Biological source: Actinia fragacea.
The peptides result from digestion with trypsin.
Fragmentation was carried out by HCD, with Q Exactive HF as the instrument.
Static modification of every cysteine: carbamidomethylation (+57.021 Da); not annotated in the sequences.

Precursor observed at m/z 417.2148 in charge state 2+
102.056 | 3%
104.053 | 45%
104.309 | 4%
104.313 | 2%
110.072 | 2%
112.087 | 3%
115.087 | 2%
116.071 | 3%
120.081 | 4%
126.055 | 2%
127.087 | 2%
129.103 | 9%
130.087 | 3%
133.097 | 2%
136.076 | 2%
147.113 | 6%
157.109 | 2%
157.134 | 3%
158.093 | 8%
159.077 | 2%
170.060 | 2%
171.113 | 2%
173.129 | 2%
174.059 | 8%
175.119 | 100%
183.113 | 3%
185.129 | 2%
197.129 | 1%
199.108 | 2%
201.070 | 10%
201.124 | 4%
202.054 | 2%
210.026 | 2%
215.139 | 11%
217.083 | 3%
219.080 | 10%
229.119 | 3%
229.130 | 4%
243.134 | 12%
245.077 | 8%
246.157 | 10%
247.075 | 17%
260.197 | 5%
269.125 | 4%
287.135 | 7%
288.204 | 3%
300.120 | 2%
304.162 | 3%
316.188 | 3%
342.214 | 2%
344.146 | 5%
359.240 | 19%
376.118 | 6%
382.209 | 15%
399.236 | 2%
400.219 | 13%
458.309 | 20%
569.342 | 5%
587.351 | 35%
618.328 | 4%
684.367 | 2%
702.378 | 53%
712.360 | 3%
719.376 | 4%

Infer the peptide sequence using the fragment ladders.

Taking the precursor at m/z 417.2148 with its charge of 2+, we get a neutral mass of 832.415 Da.

y series (read from the C-terminus; start 19.018, water plus a proton):
y1 175.119: +156.101 = R
y2 246.157: +71.038 = A
y3 359.240: +113.083 = L/I
y4 458.309: +99.069 = V
y5 587.351: +129.042 = E
y6 702.378: +115.027 = D
Delta mass, final y ion to intact peptide (MH+): 131.04 = M

b ions: N-terminus first, starting mass one proton (1.007):
b2 247.075: +246.068 = possibly D + M (order not shown)
b3 376.118: +129.043 = E

The peptide in the match is MDEVIAR, at 832.411 Da by calculation. The ladders do not distinguish L from I.

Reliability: 0.99
Labelled peaks:
102.056,immonium E
104.053,immonium M
112.087,immonium R-NH3
157.109,y1-H2O
157.134,internal-IA-CO
158.093,y1-NH3
175.119,y1
185.129,internal-IA
201.124,internal-EV-CO
217.083,internal-DE-CO
219.080,a2
229.119,internal-EV
229.130,y2-NH3
245.077,internal-DE
246.157,y2
247.075,b2
342.214,y3-NH3
344.146,internal-DEV
359.240,y3
376.118,b3
458.309,y4
569.342,y5-H2O
587.351,y5
684.367,y6-H2O
702.378,y6